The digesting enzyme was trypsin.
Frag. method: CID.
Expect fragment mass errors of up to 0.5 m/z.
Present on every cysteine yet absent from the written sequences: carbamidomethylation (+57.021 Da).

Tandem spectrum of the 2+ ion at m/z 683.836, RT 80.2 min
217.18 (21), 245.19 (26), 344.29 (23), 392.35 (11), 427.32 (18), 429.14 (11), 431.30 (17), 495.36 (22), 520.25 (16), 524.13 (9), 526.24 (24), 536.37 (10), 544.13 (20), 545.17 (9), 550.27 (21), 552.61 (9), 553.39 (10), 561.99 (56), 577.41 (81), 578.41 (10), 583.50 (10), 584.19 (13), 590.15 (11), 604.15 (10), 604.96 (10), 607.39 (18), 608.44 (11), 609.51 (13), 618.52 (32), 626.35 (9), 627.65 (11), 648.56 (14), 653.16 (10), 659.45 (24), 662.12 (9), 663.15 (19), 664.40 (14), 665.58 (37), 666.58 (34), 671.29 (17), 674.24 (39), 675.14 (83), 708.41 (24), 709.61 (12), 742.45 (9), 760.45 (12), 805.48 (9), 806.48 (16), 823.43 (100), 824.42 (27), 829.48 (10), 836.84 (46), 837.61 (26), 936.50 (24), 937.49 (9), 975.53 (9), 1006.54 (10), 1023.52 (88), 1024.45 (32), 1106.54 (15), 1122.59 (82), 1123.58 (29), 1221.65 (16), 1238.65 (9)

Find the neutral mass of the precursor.
Taking the proton mass 1.00728 off the m/z and then multiplying by 2 gives 1365.657 Da.

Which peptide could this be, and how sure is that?
MIVSLDTSQMNK
Match confidence: firm

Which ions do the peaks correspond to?
392.35: y(3), 520.25: y(4), 607.39: y(5), 708.41: y(6), 823.43: y(7), 936.50: y(8), 1023.52: y(9), 1122.59: y(10), 561.99: y(10)^2+, 618.52: y(11)^2+, 245.19: b(2), 344.29: b(3), 431.30: b(4), 659.45: b(6), 760.45: b(7), 975.53: b(9), 1106.54: b(10), 1006.54: y(9)-NH3, 742.45: b(7)-H2O, 829.48: b(8)-H2O, 217.18: a(2), 675.14: precursor-H2O^2+, 709.61: y(6) iso1, 824.42: y(7) iso1, 937.49: y(8) iso1, 1024.45: y(9) iso1, 1123.58: y(10) iso1